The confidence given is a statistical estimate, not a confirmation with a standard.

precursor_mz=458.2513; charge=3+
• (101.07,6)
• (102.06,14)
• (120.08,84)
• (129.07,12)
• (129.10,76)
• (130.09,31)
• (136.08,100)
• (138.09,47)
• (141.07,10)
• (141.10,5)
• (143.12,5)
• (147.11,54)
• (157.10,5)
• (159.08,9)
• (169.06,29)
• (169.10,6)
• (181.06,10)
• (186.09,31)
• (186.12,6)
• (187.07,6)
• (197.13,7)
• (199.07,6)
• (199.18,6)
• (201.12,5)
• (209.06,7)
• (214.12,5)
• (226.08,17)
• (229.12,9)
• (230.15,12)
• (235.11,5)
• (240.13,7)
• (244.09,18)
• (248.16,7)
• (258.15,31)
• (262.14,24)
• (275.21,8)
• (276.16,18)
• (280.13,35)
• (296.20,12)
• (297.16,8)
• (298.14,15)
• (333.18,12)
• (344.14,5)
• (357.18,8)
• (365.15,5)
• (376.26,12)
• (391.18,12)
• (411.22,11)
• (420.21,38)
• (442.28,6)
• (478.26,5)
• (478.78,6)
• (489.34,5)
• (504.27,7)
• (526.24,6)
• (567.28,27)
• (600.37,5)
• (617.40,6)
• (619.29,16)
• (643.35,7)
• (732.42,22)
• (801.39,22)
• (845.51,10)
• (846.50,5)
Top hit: ENVGQIDQITKK
Match probability: 0.99
Mods: none; Molecular formula: C58H101N17O21; Monoisotopic mass: 1371.7358 Da; Explained intensity: 27%; Cleavages seen: 8 of 11; Protein match: Putative sensory transducer protein YfmS (yfmS, O06477); Protein positions: 221-232; Organism: Bacillus subtilis
What each peak is:
| m/z | ion |
|---|---|
| 101.07 | Q immonium |
| 102.06 | a1 |
| 129.10 | y1-H2O |
| 130.09 | y1-NH3 |
| 147.11 | y1 |
| 226.08 | b2-H2O |
| 244.09 | b2 |
| 275.21 | y2 |
| 376.26 | y3 |
| 478.78 | y8-NH3(2+) |
| 489.34 | y4 |
| 600.37 | y5-NH3 |
| 617.40 | y5 |
| 732.42 | y6 |
| 845.51 | y7 |

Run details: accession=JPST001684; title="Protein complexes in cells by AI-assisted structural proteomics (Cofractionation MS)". Source organism: Bacillus subtilis subsp. subtilis str. 168. The sample: strain: 168. Digestion: trypsin. Measured on Q Exactive.